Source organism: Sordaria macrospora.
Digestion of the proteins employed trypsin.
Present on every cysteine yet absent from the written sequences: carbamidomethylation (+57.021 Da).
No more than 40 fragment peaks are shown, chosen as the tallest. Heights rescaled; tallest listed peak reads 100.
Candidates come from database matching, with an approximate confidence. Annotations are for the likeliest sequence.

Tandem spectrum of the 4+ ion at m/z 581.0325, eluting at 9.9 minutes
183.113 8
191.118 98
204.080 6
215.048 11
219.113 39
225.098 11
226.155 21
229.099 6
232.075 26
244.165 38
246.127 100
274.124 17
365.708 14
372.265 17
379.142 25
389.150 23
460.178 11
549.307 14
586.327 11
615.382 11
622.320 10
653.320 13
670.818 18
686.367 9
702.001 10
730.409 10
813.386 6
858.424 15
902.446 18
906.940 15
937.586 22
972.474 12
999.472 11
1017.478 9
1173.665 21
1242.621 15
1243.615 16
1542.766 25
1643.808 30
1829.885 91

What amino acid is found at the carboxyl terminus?
Lysine, i.e. K.

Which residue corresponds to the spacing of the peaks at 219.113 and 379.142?
A residue mass of 160.031, that of cysteine (C) with carbamidomethylation, matches the observed gap of 160.029.

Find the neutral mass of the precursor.
First m/z − 1.00728, then × 4: 2320.101 Da.

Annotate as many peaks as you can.
244.165 is y2; 372.265 is y3; 615.382 is y5; 730.409 is y6; 365.708 is y6^2; 902.446 is y8; 1017.478 is y9; 1242.621 is y11; 1542.766 is y14; 1643.808 is y15; 1829.885 is y17; 219.113 is b2; 379.142 is b3; 226.155 is y2-H2O; 999.472 is y9-H2O; 906.940 is y17-NH3^2; 191.118 is a2; 204.080 is internal AC-CO; 232.075 is internal AC; 246.127 is internal CL-CO; 274.124 is internal CL; 389.150 is internal CLD; 1243.615 is y11 isotope

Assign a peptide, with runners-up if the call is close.
FACLDATGDKPKDGDDKDKPK - 0.99

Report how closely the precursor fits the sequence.
Expected m/z 581.0324; deviation +0.2 ppm.

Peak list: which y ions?
y2, y3, y5, y6, y8, y9, y11, y14, y15 and y17.